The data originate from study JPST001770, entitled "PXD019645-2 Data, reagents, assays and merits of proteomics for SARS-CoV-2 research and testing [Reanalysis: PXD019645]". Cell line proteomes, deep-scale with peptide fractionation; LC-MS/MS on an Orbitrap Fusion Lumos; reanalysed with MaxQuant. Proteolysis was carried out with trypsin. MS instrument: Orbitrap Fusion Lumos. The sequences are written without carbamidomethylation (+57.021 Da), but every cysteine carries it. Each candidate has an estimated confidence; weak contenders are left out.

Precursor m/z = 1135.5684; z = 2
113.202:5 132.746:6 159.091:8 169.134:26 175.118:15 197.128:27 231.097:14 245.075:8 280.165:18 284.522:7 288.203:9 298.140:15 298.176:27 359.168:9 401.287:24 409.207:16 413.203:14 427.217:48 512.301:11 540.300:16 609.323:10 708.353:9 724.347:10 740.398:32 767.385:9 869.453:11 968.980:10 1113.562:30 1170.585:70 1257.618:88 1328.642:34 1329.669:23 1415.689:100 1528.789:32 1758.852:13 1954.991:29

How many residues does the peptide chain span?
Length: 21 residues.

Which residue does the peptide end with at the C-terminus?
It is arginine (R).

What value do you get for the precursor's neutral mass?
Evaluating 2 × (m/z − 1.00728) gives 2269.122 Da.

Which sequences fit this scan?
DSIPVTELSASGPFESHDLLR
Chance of being right: 0.99

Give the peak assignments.
m/z 169.134: int. PV-CO
m/z 175.118: y1
m/z 197.128: int. PV
m/z 231.097: int. TE
m/z 280.165: int. SIP-H2O
m/z 288.203: y2
m/z 298.140: b3-H2O
m/z 298.176: int. SIP
m/z 401.287: y3
m/z 413.203: b4
m/z 427.217: int. PVTE
m/z 540.300: int. PVTEL
m/z 708.353: y13++
m/z 724.347: b7-H2O
m/z 740.398: y6
m/z 869.453: y7
m/z 968.980: y18-H2O++
m/z 1113.562: y9
m/z 1170.585: y10
m/z 1257.618: y11
m/z 1328.642: y12
m/z 1415.689: y13
m/z 1528.789: y14
m/z 1758.852: y16
m/z 1954.991: y18